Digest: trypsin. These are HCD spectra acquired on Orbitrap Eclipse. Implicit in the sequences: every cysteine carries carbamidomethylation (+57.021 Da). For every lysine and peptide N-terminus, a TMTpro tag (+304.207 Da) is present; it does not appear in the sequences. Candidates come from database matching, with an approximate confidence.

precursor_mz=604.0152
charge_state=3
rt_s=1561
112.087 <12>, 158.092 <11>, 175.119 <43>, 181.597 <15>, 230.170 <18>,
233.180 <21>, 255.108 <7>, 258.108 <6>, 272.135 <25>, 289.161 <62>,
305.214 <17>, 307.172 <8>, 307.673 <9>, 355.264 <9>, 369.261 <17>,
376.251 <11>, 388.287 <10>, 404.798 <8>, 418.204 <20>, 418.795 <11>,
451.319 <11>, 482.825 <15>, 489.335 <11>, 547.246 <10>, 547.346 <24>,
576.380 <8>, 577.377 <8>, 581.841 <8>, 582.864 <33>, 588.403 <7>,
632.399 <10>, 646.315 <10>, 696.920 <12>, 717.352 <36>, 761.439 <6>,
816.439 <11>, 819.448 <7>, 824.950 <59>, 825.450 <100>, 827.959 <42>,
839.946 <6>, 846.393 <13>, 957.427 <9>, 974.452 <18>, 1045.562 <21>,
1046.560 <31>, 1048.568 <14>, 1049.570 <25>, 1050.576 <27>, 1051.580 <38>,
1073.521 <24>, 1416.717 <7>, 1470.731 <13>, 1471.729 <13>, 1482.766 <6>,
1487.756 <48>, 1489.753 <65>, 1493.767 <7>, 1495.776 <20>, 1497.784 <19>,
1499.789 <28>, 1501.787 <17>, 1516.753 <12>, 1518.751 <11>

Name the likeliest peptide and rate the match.
1. KVQEAVEENR (very high)

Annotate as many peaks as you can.
289.16 (y2) | 175.12 (y1) | 717.35 (y6) | 582.86 (b5^2) | 272.14 (y2-NH3) | 547.35 (b4^2) | 1073.52 (y9) | 418.20 (y3) | 974.45 (y8) | 305.21 (cleaved tag) | 369.26 (b1^2) | 482.83 (b3^2) | 846.39 (y7) | 696.92 (b7^2) | 112.09 (imm. R-NH3) | 418.80 (b2^2) | 158.09 (y1-NH3) | 632.40 (b6^2) | 547.25 (y4) | 646.32 (y5) | 957.43 (y8-NH3) | 761.44 (b8^2)

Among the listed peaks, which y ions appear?
y1, y2, y3, y4, y5, y6, y7, y8 and y9.

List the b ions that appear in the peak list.
b1, b2, b3, b4, b5, b6, b7 and b8.